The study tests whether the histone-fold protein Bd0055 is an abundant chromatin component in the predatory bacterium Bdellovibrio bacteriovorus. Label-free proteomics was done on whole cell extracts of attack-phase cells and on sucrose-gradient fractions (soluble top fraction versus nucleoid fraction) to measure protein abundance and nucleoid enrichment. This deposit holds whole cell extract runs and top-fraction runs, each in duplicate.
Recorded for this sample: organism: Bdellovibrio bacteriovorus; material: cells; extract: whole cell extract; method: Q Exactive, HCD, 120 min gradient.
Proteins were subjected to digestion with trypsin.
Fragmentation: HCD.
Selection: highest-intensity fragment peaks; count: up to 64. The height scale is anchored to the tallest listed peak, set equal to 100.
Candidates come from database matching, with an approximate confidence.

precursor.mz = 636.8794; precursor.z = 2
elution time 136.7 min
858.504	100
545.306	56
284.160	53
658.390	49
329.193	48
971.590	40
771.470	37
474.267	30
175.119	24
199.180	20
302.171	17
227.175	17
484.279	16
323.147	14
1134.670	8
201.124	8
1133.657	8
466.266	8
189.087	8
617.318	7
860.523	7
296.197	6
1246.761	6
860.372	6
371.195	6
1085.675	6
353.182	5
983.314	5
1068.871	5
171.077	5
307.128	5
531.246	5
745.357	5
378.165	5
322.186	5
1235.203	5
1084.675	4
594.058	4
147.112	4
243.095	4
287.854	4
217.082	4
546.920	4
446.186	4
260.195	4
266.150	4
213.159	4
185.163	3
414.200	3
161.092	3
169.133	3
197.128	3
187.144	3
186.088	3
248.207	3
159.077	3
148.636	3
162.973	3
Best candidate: STLLSILAGLER
Assignment confidence: 90%
Other candidates: STLLSLLAGLER (prob. 10%)
Modified residues: none | Monoisotopic mass: 1271.7449 Da | Explained intensity: 68% | Bonds covered: 8 of 11 | Precursor neutral mass: 1271.744 Da | Order not fixed by the main ion series: S1-T2, G9-E11
Annotated peaks, assuming the first: 175.119 is y1, 474.267 is y4, 545.306 is y5, 658.390 is y6, 771.470 is y7, 858.504 is y8, 971.590 is y9, 1084.675 is y10, 189.087 is b2, 302.171 is b3, 171.077 is b2-H2O, 284.160 is b3-H2O, 484.279 is b5-H2O, 161.092 is a2, 199.180 is LL-CO internal, 201.124 is LS internal, 227.175 is LL internal, 371.195 is AGLE internal, 1085.675 is y10 13C